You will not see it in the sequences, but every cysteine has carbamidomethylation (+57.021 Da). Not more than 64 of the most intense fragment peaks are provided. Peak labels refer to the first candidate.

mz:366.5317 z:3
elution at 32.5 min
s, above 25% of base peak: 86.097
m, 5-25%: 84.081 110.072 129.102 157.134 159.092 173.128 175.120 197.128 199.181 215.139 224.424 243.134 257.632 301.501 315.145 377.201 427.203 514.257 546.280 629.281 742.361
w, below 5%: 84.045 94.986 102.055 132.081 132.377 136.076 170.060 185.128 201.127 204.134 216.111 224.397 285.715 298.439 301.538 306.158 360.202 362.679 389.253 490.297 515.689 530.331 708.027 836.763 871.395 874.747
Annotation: y1+ at 175.12 | y2+ at 306.16 | y3+ at 377.20 | y4+ at 514.26 | y4++ at 257.63 | y5+ at 629.28 | y5++ at 315.15 | y6+ at 742.36 | y7+ at 871.40 | y6-H2O++ at 362.68 | y7-H2O++ at 427.20 | a2+ at 199.18 | IE-CO internal at 215.14 | IE internal at 243.13 | imm. E-H2O at 84.05 | imm. L/I at 86.10 | imm. E at 102.06 | imm. H at 110.07
Plausible peptides:
1. IIEIDHAMR (99%)
Mods: none | Theoretical neutral mass: 1096.5699 Da | Error: +3.1 ppm | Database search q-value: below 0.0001 | Measured neutral mass: 1096.573 Da | Order taken from the database: none

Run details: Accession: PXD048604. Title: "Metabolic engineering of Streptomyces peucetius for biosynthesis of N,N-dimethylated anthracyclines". This one is from Streptomyces peucetius subsp. caesius. Protein cleavage by trypsin. How were the spectra acquired? On Q Exactive HF, using HCD.